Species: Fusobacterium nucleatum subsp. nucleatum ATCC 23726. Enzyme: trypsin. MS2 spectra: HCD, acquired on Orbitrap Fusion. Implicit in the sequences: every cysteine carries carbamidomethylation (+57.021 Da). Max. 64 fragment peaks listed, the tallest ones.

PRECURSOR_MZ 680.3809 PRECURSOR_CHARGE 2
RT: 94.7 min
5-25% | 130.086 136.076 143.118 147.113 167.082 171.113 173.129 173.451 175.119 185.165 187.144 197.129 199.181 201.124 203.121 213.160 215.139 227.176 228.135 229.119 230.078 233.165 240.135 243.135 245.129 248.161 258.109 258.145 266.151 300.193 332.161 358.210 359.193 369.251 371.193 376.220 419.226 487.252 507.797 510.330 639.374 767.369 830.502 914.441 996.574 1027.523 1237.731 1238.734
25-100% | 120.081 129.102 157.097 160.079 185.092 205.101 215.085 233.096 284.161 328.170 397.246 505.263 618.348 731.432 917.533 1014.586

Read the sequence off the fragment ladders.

Charge 2+ and m/z 680.3809 put the neutral mass of the precursor at 1358.747 Da.

The y series goes from the C-terminus, and its starting value is water plus a proton (19.018):
y1 147.113: +128.095 = K
y2 248.161: +101.048 = T
y3 376.220: +128.059 = Q
y4 505.263: +129.043 = E
y5 618.348: +113.085 = L/I
y6 731.432: +113.084 = L/I
y7 830.502: +99.070 = V
y8 917.533: +87.031 = S
y9 1014.586: +97.053 = P
MH+ - last y ion: 345.17 = an unread stretch

These singly charged ions give only part of the sequence: [345.17]PSVLLEQTK. L is written for L/I.

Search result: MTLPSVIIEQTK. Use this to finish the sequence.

The gap of 345.17 is MTL, calculated 345.172.
Its calculated mass is 1358.748 Da, and the precursor gives 1358.747.

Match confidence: 0.99
What each peak is:
b2-H2O	215.085
y9	1014.586
y5	618.348
y8	917.533
y6	731.432
y1-H2O	129.102
int. LPSV	397.246
int. PSV	284.161
y4	505.263
b2	233.096
a2	205.101
b3-H2O	328.170
int. PSV-H2O	266.151
y7	830.502
int. II-CO	199.181
y1	147.113
y3	376.220
y4-H2O	487.252
y9^2	507.797
y3-H2O	358.210
int. PSVII	510.330
y2	248.161
int. TL-CO	187.144
y3-NH3	359.193
y1-NH3	130.086
int. TL	215.139
int. II	227.176
int. IE	243.135
int. TL-H2O	197.129
int. PSVIIE	639.374
int. EQ	258.109
int. VI-CO	185.165
int. IEQ	371.193
y9-H2O	996.574
int. VI	213.160
int. SVI	300.193
Likely also present: SPFIFSNFNGTK [z=2] - b2 185.092, b3 332.161, y4 419.226, y7 767.369, y8 914.441, y9 1027.523